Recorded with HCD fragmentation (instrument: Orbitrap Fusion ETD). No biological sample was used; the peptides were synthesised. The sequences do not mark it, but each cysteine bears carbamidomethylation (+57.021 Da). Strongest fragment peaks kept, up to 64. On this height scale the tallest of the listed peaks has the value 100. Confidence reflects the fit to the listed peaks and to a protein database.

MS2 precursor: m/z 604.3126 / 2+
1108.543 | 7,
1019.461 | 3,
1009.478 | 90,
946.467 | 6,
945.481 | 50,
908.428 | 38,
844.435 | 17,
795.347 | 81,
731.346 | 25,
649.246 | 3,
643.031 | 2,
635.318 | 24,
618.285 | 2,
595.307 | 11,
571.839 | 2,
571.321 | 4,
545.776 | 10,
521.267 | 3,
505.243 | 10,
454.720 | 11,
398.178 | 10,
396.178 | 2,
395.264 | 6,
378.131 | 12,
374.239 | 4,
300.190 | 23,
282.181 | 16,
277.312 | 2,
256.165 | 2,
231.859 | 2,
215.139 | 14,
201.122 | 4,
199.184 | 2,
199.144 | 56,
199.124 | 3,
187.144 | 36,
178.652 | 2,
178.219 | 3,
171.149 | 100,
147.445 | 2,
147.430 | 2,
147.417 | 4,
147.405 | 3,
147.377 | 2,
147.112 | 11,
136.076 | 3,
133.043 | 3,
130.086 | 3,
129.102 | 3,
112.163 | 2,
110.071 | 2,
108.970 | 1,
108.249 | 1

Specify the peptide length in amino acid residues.
Its length is 10 residues.

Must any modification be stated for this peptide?
Yes, record oxidation on M7.

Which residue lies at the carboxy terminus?
Lysine, K.

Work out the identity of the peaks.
{"y1-H2O": 129.10, "y1-NH3": 130.09, "immonium C(cam)": 133.04, "y1": 147.11, "a2": 171.15, "internal TL-CO": 187.14, "b2": 199.14, "internal VT": 201.12, "internal TL": 215.14, "b3-H2O": 282.18, "b3": 300.19, "y3": 374.24, "b4-H2O": 395.26, "y6++": 398.18, "y7++": 454.72, "y8++": 505.24, "y9-H2O++": 545.78, "y5-CH4SO": 571.32, "prec-H2O++": 595.31, "y5-NH3": 618.29, "y5": 635.32, "y6-CH4SO": 731.35, "y6": 795.35, "y7-CH4SO": 844.44, "y7": 908.43, "y8-CH4SO": 945.48, "y8": 1009.48, "y9": 1108.54}

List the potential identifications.
VVTLCNM(+15.99)NIK (99%)

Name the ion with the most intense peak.
The ion observed at m/z 171.149 is a2. It represents the first 2 residues (VV), charge 1+, minus CO.

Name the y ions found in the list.
y1, y3, y5, y6, y7, y8 and y9.

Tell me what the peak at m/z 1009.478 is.
m/z 1009.478 is y8: the last 8 residues (TLCNMNIK), charge 1+.

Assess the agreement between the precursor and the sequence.
Using the theoretical m/z of 604.3123, one obtains an error of +0.5 ppm.